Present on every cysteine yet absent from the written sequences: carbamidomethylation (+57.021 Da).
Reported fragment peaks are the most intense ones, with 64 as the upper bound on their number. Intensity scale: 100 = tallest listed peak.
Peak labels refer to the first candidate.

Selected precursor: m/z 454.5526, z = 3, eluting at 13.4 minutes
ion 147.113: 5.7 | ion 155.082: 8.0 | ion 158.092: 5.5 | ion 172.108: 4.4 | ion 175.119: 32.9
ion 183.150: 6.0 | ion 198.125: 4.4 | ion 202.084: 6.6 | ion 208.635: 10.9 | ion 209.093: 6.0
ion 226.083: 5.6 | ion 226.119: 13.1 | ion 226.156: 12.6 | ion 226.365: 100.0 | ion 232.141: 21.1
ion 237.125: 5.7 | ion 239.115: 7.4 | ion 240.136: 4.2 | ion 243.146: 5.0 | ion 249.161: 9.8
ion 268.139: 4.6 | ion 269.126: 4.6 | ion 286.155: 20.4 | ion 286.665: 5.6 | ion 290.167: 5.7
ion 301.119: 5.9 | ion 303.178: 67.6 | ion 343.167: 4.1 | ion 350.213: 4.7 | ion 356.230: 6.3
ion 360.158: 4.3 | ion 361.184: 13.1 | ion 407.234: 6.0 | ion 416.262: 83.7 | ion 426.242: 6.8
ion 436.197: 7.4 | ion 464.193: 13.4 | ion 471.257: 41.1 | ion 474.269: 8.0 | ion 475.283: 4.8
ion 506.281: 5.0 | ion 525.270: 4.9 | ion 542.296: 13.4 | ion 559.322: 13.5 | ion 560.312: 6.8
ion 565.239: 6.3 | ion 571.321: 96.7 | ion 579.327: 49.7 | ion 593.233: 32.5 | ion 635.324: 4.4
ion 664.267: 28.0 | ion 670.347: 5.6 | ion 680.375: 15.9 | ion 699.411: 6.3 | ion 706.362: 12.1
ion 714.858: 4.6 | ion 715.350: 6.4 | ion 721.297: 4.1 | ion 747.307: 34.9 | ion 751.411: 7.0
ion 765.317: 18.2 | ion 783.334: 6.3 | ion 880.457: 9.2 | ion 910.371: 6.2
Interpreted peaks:
y1-NH3	158.092
y1	175.119
y3^2	208.635
b2-H2O	226.083
int(TH)	239.115
y4^2	290.167
y2	303.178
y3	416.262
b4-H2O	464.193
y4	579.327
b5-H2O	593.233
b6-H2O	664.267
y5	680.375
y6	751.411
b7-H2O	765.317
b7	783.334
y7	880.457
Ranking:
1) ENTHEATYIQR - 99%
PTMs: none | Elemental formula: C57H88N18O21 | Matched intensity: 40% | Backbone bonds with an ion: 7 of 10 | Protein match: Phosphatidylinositol 4-phosphate 3-kinase C2 domain-containing subunit beta (PIK3C2B, O00750) | Position in protein: 1394-1404 | Species: Homo sapiens | Precursor neutral mass: 1360.636 Da | Order taken from the database: E1-H4

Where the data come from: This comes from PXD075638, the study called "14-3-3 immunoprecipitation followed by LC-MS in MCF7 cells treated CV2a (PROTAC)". The material is from Homo sapiens. Enzymatic digestion was performed using trypsin. Data were collected with HCD fragmentation on Orbitrap Exploris 480.